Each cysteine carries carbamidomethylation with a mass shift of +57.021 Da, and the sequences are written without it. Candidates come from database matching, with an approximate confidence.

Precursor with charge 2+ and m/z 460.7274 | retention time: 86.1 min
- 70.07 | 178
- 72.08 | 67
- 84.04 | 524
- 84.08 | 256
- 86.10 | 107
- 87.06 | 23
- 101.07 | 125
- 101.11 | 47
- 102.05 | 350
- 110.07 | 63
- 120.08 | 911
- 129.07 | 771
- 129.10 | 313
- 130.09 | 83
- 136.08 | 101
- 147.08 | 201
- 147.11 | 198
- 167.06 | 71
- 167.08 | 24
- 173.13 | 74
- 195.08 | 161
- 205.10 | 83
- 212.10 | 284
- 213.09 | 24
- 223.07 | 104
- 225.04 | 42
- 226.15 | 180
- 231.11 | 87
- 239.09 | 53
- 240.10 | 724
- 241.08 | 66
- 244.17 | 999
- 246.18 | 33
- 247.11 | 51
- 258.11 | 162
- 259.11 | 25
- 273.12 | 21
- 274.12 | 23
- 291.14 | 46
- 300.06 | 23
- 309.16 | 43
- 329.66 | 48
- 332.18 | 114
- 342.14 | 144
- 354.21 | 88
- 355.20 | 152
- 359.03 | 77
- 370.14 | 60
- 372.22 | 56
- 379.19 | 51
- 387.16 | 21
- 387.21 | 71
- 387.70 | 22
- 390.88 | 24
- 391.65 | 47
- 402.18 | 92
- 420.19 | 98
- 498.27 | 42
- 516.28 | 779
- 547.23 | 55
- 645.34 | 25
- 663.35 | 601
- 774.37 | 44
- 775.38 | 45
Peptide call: EQFGSQPK
P(correct): 0.95
Modifications: none | Molecular formula: C40H61N11O14 | Precursor error: +0.3 ppm | Share of listed intensity explained: 69% | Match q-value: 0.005 | Protein: Arginine--tRNA ligase (argS, A0AB74KKI2) | Residues: 98-105 | Protein's organism: Helicobacter pylori
Peaks accounted for: 70.07 = P immonium, 84.04 = E-18 immonium, 84.08 = K-17 immonium, 101.07 = Q immonium, 101.11 = K immonium, 102.05 = a1, 120.08 = F immonium, 129.10 = y1-18, 130.09 = y1-17, 147.11 = y1, 205.10 = internal FG, 226.15 = y2-18, 240.10 = b2-18, 241.08 = b2-17, 244.17 = y2, 258.11 = b2, 273.12 = internal GSQ, 332.18 = y6(2+), 354.21 = y3-18, 355.20 = y3-17, 372.22 = y3, 420.19 = internal QFGS, 498.27 = y5-18, 516.28 = y5, 645.34 = y6-18, 663.35 = y6, 774.37 = y7-17

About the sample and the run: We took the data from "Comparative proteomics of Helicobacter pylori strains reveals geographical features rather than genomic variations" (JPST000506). Experimental condition: organism: Helicobacter pylori. Proteolysis was carried out with trypsin.